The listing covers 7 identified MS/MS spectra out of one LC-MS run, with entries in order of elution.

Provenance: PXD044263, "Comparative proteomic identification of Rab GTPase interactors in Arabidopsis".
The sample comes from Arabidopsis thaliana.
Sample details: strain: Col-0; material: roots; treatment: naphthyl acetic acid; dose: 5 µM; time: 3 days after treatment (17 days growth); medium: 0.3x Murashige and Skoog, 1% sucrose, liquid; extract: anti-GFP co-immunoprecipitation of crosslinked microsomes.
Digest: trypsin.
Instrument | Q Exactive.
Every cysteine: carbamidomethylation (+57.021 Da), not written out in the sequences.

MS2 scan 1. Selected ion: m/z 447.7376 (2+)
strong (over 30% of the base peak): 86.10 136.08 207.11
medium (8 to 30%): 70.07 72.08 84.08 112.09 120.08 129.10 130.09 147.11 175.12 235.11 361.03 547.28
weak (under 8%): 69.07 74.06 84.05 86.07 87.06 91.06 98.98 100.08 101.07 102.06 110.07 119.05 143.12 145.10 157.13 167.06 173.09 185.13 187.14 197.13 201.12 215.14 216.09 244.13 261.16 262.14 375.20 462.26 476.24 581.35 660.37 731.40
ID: YAIATNNK [confident, 99%]
Chemical formula: C39H63N11O13; Calculated mass: 893.4607 Da; Share of listed intensity explained: 71%
Marked peaks:
mz,ion
74.06,imm T
84.08,imm K-NH3
86.10,imm L/I
87.06,imm N
129.10,y1-H2O
130.09,y1-NH3
136.08,imm Y
145.10,internal-AT-CO
147.11,y1
157.13,internal-AI-CO
173.09,internal-AT
185.13,internal-AI
207.11,a2
235.11,b2
244.13,y2-NH3
261.16,y2
375.20,y3
476.24,y4
547.28,y5
660.37,y6
731.40,y7

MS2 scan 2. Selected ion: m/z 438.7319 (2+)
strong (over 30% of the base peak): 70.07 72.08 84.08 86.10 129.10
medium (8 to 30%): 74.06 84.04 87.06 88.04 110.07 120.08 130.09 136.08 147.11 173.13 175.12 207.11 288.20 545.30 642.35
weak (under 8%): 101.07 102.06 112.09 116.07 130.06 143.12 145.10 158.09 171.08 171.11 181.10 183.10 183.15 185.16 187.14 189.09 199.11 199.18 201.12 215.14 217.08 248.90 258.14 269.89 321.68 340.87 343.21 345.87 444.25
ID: SFPTTPAR [confident, 99%]
Chemical formula: C39H61N11O12; Calculated mass: 875.4501 Da; Share of listed intensity explained: 29%
Marked peaks:
mz,ion
70.07,imm P
74.06,imm T
112.09,imm R-NH3
120.08,imm F
158.09,y1-NH3
175.12,y1
207.11,a2
321.68,y6^2
343.21,y3
444.25,y4
545.30,y5
642.35,y6

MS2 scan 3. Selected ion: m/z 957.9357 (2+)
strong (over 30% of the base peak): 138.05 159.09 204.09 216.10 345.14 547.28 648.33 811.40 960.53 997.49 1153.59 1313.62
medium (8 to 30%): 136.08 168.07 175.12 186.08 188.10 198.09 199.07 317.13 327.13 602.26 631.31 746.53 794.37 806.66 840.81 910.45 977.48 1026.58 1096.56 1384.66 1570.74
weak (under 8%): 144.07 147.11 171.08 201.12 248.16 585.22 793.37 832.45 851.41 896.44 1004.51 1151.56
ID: NTEWACGVSVYTGNQTK [confident, 99%]
Chemical formula: C81H123N23O29S; Calculated mass: 1913.8578 Da; Share of listed intensity explained: 67%
Marked peaks:
mz,ion
136.08,imm Y
147.11,y1
159.09,imm W
188.10,a2
198.09,b2-H2O
199.07,b2-NH3
216.10,b2
248.16,y2
317.13,internal-CGV
327.13,b3-H2O
345.14,b3
547.28,y5
585.22,b5-NH3
602.26,b5
631.31,y6-NH3
648.33,y6
793.37,y7-H2O
794.37,y7-NH3
811.40,y7
910.45,y8
997.49,y9
1096.56,y10
1153.59,y11
1313.62,y12
1384.66,y13
1570.74,y14

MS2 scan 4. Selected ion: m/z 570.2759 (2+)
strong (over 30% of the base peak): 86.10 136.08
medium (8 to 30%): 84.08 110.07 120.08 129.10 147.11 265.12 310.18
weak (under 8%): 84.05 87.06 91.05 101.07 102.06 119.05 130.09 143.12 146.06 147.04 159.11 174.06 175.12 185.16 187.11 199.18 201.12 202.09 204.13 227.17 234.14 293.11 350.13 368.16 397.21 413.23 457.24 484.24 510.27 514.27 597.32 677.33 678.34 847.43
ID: YEGLYGFYK [confident, 99%]
Chemical formula: C57H74N10O15; Calculated mass: 1138.5335 Da; Share of listed intensity explained: 79%
Marked peaks:
mz,ion
84.05,imm E-H2O
84.08,imm K-NH3
86.10,imm L/I
102.06,imm E
120.08,imm F
129.10,y1-H2O
130.09,y1-NH3
136.08,imm Y
147.11,y1
265.12,a2
293.11,b2
310.18,y2
350.13,b3
368.16,internal-YGF
457.24,y3
514.27,y4
677.33,y5
847.43,y7

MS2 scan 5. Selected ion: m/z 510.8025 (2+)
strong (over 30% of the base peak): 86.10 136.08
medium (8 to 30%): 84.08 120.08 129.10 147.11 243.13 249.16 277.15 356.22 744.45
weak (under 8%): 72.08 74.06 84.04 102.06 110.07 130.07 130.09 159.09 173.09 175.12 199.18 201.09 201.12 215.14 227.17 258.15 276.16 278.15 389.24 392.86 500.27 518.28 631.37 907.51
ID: IYLLELEK [confident, 99%]
Chemical formula: C49H81N9O14; Calculated mass: 1019.5903 Da; Share of listed intensity explained: 86%
Marked peaks:
mz,ion
84.04,imm E-H2O
84.08,imm K-NH3
86.10,imm L/I
102.06,imm E
129.10,y1-H2O
130.09,y1-NH3
136.08,imm Y
147.11,y1
199.18,internal-LL-CO
215.14,internal-LE-CO
227.17,internal-LL
243.13,internal-LE
249.16,a2
258.15,y2-H2O
276.16,y2
277.15,b2
356.22,internal-LLE
389.24,y3
500.27,y4-H2O
518.28,y4
631.37,y5
744.45,y6
907.51,y7

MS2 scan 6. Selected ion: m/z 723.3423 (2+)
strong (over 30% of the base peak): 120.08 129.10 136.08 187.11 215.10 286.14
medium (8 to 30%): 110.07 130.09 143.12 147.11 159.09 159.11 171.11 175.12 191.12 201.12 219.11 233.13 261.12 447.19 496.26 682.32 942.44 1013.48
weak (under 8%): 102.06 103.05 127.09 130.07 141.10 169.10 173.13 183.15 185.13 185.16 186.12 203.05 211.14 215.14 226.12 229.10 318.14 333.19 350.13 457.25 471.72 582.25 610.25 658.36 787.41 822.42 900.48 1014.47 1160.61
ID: DVAFAPYGEYWK [confident, 99%]
Chemical formula: C71H92N14O19; Calculated mass: 1444.6663 Da; Share of listed intensity explained: 81%
Marked peaks:
mz,ion
102.06,imm E
120.08,imm F
129.10,y1-H2O
130.09,y1-NH3
136.08,imm Y
141.10,internal-AP-CO
143.12,internal-VA-CO
147.11,y1
159.09,imm W
169.10,internal-AP
171.11,internal-VA
187.11,a2
191.12,internal-AF-CO
215.10,b2
219.11,internal-AF
233.13,internal-PY-CO
261.12,internal-PY
286.14,b3
318.14,internal-PYG
350.13,internal-YGE
447.19,internal-PYGE
471.72,y7^2
496.26,y3
610.25,internal-PYGEY
682.32,y5
942.44,y7
1013.48,y8

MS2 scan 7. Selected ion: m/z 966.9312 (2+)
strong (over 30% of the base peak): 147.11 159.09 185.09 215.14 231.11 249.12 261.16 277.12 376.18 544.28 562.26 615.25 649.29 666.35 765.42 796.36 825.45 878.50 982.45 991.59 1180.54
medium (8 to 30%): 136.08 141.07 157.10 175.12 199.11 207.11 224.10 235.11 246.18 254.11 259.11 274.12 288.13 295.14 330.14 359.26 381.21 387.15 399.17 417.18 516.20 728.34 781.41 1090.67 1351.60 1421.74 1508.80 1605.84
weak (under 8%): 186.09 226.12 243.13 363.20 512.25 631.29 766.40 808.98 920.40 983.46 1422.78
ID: EFASFGNPTWFSWDNK [confident, 99%]
Chemical formula: C92H117N21O26; Calculated mass: 1931.8479 Da; Share of listed intensity explained: 47%
Marked peaks:
mz,ion
147.11,y1
159.09,imm W
199.11,internal-PT
207.11,internal-SF-CO
235.11,internal-SF
249.12,a2
259.11,b2-H2O
261.16,y2
274.12,internal-SW
277.12,b2
288.13,internal-TW
330.14,b3-H2O
376.18,y3
562.26,y4
649.29,y5
796.36,y6
982.45,y7
1180.54,y9
1351.60,y11